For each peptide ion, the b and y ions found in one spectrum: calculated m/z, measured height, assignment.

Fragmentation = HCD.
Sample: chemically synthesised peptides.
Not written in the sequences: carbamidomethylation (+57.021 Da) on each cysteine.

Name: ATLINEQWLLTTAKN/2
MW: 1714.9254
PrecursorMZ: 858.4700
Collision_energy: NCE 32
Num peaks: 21
133.061 10 y1
173.092 42 b2
261.156 58 y2
286.176 60 b3
332.193 38 y3
399.260 20 b4
433.241 52 y4
513.303 5 b5
534.288 100 y5
642.346 17 b6
647.372 71 y6
760.456 48 y7
770.404 7 b7
792.443 9 b14 2+
946.536 57 y8
956.484 14 b8
1069.568 6 b9
1074.594 34 y9
1203.637 35 y10
1317.680 94 y11
1430.764 29 y12

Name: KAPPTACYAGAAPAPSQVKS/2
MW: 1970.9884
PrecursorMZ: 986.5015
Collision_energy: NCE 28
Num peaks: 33
200.139 1 b2
234.145 5 y2
297.192 1 b3
333.213 2 y3
461.272 1 y4
495.293 1 b5
548.304 1 y5
566.330 1 b6
628.808 1 b13 2+
645.357 11 y6
664.327 1 b14 2+
712.853 1 b15 2+
716.394 1 y7
726.360 1 b7
756.369 1 b16 2+
813.446 10 y8
820.398 2 b17 2+
838.409 2 y17 2+
869.933 3 b18 2+
884.484 3 y9
886.935 100 y18 2+
922.454 4 y19 2+
933.980 3 b19 2+
955.521 1 y10
1012.542 3 y11
1017.482 1 b10
1083.579 2 y12
1088.519 3 b11
1159.556 8 b12
1246.643 1 y13
1327.646 6 b14
1406.673 1 y14
1477.710 1 y15

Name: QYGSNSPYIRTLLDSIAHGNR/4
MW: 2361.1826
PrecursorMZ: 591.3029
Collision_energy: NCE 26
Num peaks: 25
175.119 6 y1
242.125 8 y4 2+
277.643 14 y5 2+
292.129 10 b2
346.183 12 y3
377.701 20 y7 2+
435.215 3 y8 2+
451.585 5 y12 3+
483.242 18 y4
491.757 15 y9 2+
543.634 4 y14 3+
554.279 25 y5
575.985 84 y15 3+
598.823 3 y11 2+
604.995 100 y16 3+
643.010 62 y17 3+
672.020 23 y18 3+
676.873 3 y12 2+
691.027 96 y19 3+
745.382 8 y20 3+
747.391 3 b13 2+
754.395 5 y7
863.473 15 y15 2+
869.422 3 y8
982.506 4 y9

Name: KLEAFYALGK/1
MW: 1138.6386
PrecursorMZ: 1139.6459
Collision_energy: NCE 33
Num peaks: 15
204.134 15 y2
317.218 20 y3
371.229 10 b3
388.255 17 y4
442.266 17 b4
551.319 44 y5
589.334 45 b5
698.387 39 y6
752.398 63 b6
769.424 31 y7
823.435 87 b7
898.467 15 y8
936.519 100 b8
993.540 24 b9
1011.551 19 y9

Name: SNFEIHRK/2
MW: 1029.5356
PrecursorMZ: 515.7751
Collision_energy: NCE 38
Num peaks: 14
147.113 6 y1
202.082 100 b2
277.182 8 y4 2+
303.214 23 y2
341.703 2 y5 2+
349.151 17 b3
415.238 14 y6 2+
440.273 57 y3
472.259 4 y7 2+
478.193 7 b4
553.357 74 y4
682.399 62 y5
829.468 53 y6
943.511 2 y7

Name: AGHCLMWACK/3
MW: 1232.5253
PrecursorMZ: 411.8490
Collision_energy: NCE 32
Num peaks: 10
129.066 6 b2
147.113 55 y1
266.125 29 b3
307.143 100 y2
378.181 100 y3
426.155 31 b4
539.240 48 b5
564.260 97 y4
670.280 16 b6
695.300 8 y5

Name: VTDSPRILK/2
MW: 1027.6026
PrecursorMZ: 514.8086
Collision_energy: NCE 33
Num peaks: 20
147.113 16 y1
201.123 24 b2
260.197 4 y2
313.721 2 y5 2+
316.150 4 b3
328.672 1 b6 2+
357.237 12 y6 2+
373.281 1 y3
385.214 1 b7 2+
403.182 2 b4
414.751 6 y7 2+
465.274 40 y8 2+
529.382 2 y4
626.435 31 y5
656.336 5 b6
713.467 61 y6
769.420 7 b7
828.494 100 y7
882.504 13 b8
929.541 76 y8

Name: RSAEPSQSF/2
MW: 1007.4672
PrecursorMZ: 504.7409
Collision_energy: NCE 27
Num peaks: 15
166.086 63 y1
244.140 6 b2
253.118 69 y2
271.140 3 b5 2+
314.656 6 b6 2+
315.178 2 b3
378.685 5 b7 2+
381.177 4 y3
422.201 33 b8 2+
444.220 69 b4
541.273 5 b5
565.262 15 y5
628.305 29 b6
756.363 100 b7
843.396 47 b8

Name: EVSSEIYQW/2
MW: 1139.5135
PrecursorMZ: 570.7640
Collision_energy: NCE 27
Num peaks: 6
205.097 100 y1
229.118 10 b2
333.156 8 y2
496.219 11 y3
532.225 8 b5
645.309 9 b6

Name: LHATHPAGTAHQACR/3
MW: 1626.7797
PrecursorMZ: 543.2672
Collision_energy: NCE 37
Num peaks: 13
251.150 91 b2
322.187 21 b3
336.156 31 y5 2+
406.187 29 y3
450.709 21 y8 2+
486.227 20 y9 2+
534.245 46 y4
534.754 67 y10 2+
671.304 35 y5
689.326 33 y13 2+
742.341 27 y6
900.410 51 y8
1068.500 100 y10

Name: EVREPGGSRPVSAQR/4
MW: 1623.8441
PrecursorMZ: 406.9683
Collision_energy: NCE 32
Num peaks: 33
152.092 1 y2 2+
175.119 11 y1
187.611 1 y3 2+
193.113 1 b3 2+
229.118 1 b2
231.127 1 y4 2+
257.635 1 b4 2+
303.178 8 y2
329.188 3 y6 2+
363.182 1 b7 2+
371.204 8 y11 3+
374.215 9 y3
385.219 3 b3
407.238 3 y7 2+
414.218 1 y12 3+
450.754 10 y8 2+
461.247 15 y4
466.252 16 y13 3+
479.265 60 y9 2+
484.251 1 b14 3+
484.749 1 b9 2+
499.274 14 y14 3+
507.776 100 y10 2+
514.262 4 b4
533.275 1 b10 2+
556.302 17 y11 2+
560.315 4 y5
582.810 1 b11 2+
620.823 1 y12 2+
626.326 1 b12 2+
657.368 15 y6
661.844 1 b13 2+
668.336 1 b6

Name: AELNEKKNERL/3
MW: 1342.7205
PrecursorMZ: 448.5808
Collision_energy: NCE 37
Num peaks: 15
132.102 1 y1
201.087 44 b2
288.203 17 y2
330.195 3 y5 2+
394.243 26 y6 2+
417.246 13 y3
458.764 12 y7 2+
515.786 79 y8 2+
531.289 74 y4
572.328 46 y9 2+
636.849 16 y10 2+
659.383 100 y5
787.478 47 y6
916.521 27 y7
1030.564 16 y8

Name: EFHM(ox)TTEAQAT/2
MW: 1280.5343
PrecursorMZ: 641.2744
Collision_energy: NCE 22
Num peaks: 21
120.066 9 y1
191.103 34 y2
277.118 1 b2
319.161 8 y3
390.198 4 y4
414.177 2 b3
446.679 4 b7 2+
482.197 18 b8 2+
503.219 1 y9 2+
519.241 2 y5
546.227 100 b9 2+
561.213 2 b4
581.745 91 b10 2+
620.289 1 y6
662.260 3 b5
763.308 5 b6
892.351 17 b7
963.388 26 b8
1005.431 1 y9
1091.446 40 b9
1162.483 4 b10